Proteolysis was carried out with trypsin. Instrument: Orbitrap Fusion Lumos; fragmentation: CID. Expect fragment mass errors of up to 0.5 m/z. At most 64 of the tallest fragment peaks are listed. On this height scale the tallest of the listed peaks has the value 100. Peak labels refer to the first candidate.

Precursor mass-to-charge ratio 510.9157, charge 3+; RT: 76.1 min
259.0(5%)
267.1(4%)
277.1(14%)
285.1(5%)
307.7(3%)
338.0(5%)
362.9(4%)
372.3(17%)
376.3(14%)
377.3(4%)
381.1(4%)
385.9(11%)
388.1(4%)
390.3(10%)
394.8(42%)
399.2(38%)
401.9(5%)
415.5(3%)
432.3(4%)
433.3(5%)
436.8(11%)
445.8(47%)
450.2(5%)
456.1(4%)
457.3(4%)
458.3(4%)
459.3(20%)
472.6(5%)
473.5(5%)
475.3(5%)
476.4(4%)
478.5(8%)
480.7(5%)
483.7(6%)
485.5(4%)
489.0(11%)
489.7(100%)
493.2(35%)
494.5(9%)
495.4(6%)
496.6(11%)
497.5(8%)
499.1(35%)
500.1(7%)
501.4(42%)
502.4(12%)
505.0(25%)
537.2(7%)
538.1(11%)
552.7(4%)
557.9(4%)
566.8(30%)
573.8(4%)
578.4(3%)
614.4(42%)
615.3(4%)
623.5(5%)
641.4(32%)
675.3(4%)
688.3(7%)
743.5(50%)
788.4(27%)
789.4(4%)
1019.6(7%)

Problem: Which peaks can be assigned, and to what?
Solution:
- y2 +EH, 285.1
- y3 +N, 399.2
- y5 +EL, 641.4
- y6 +M[+15.9949], 788.4
- y6(2+), 394.8
- y7(2+) +E, 459.3
- b4, 614.4
- b5 +E, 743.5
- b6(2+) +M[+15.9949], 445.8
- b7 +E, 1019.6
- b8(2+) +L, 566.8
- y2-H2O, 267.1
- y6-H2O(2+), 385.9
- b6-H2O(2+), 436.8
- b8-H2O(2+), 557.9
- b2 or b5(2+), 372.3
- b7-H2O(2+) or b3, 501.4
- parent-H2O(3+), 505.0
- b4 M+1, 615.3
- y6 M+1, 789.4

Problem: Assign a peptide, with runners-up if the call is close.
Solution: [+229.1629]-AAELEM[+15.9949]ELNEH [confident, 99%]

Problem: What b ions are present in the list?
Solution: b4, b5, b6, b7 and b8.

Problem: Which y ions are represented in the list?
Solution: y2, y3, y5, y6 and y7.

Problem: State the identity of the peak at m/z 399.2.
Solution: For m/z 399.2, the assignment is y3: the last 3 residues (NEH), charge 1+.